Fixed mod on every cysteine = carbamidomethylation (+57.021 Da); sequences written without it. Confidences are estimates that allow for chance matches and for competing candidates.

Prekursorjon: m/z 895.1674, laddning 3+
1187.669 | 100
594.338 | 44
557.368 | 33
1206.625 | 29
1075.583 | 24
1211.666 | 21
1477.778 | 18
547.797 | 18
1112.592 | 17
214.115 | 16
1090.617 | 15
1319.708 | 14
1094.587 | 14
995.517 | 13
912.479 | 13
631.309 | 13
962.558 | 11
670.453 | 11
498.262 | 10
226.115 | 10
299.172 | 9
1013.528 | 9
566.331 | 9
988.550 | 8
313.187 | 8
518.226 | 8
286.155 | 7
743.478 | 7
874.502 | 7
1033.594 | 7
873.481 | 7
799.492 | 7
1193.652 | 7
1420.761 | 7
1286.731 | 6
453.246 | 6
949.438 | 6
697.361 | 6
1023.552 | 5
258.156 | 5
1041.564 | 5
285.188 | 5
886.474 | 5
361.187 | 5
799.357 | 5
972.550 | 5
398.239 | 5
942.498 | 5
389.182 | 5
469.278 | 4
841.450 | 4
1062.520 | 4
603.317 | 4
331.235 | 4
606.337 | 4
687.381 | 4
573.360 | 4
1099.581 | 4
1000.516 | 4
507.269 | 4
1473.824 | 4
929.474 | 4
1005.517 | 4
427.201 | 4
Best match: IGQVASENITVVWVPGAYELPLTVK, very likely, 90%
Formula: C125H199N29O36
Intensity explained: 57%
Bonds covered: 15 of 24
Species: Photorhabdus laumondii
Neutral mass: 2682.480 Da
What each peak is:
- 557.368: y5
- 670.453: y6
- 799.492: y7
- 962.558: y8
- 1033.594: y9
- 1090.617: y10
- 1187.669: y11
- 594.338: y11++
- 1286.731: y12
- 299.172: b3
- 398.239: b4
- 469.278: b5
- 912.479: b9
- 1013.528: b10
- 1112.592: b11
- 1211.666: b12
- 995.517: b10-H2O
- 1094.587: b11-H2O
- 1193.652: b12-H2O
- 226.115: internal PGA
- 258.156: internal VW-CO
- 286.155: internal VW
- 389.182: internal PGAY
- 518.226: internal PGAYE
- 631.309: internal PGAYEL
Probable second peptide in the scan: GGVVGTLMSNMGLELALK, 2+, precursor 895.48. Ions: b3 214.115, b4 313.187, y3 331.235, y5 573.360, y7 743.478, y8 874.502, y9 988.550, y10 1075.583, y11 1206.625, y12 1319.708, y13 1420.761, y14 1477.778

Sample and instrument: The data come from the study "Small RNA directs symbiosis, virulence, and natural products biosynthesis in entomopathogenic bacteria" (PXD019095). The sample analysed here came from Photorhabdus laumondii. Proteins were proteolysed with trypsin. Instrument for these spectra: Q Exactive.